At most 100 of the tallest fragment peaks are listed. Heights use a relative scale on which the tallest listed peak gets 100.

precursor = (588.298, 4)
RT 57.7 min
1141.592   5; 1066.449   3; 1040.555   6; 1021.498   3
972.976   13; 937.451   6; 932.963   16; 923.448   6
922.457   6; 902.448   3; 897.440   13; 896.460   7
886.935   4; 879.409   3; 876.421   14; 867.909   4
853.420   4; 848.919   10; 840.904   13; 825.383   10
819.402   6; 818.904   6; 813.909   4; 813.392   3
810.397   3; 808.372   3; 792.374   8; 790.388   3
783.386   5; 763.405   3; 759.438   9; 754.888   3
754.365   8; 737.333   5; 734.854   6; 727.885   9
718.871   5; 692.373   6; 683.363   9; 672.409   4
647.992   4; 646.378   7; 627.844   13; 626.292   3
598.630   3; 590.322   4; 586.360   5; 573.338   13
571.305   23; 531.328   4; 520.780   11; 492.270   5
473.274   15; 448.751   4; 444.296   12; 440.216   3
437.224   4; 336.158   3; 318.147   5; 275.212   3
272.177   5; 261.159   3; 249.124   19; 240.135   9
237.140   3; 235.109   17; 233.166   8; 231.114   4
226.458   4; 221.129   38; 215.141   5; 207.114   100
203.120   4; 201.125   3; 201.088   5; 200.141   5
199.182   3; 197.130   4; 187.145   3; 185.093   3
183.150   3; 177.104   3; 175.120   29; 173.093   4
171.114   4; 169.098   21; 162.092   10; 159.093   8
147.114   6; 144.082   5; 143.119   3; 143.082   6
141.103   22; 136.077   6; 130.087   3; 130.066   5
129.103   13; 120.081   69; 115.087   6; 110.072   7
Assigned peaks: immonium H (110.072); immonium W (159.093); y(1) (175.120); a(2) (185.093); b(4) (440.216); y(7)^2 (448.751); y(8)^2 (492.270); y(9)^2 (520.780); y(4) (531.328); y(10)^2 (571.305); b(5) (626.292); y(11)^2 (627.844); y(12)-H2O^2 (683.363); y(12)^2 (692.373); y(13)-H2O^2 (718.871); y(13)^2 (727.885); b(7)-NH3 (737.333); b(7) (754.365); y(14)-NH3^2 (754.888); y(6) (759.438); y(14)^2 (763.405); b(8)-NH3 (808.372); b(8) (825.383); b(9)-NH3 (879.409); y(9) (1040.555); y(10) (1141.592)
Ranked matches:
- DPLNWGAAAAELTGSHLDEVKR, probability 99%
Chemical formula: C102H160N30O34
Theoretical neutral mass: 2349.1713 Da
Backbone bonds with an ion: 14 of 21
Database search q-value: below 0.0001
Observed mass: 2349.163 Da
Stretches of unproven order: D1-N4, G6-A7, L17-D18, E19-K21

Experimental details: Digestion was done with trypsin. The fragments were produced by HCD.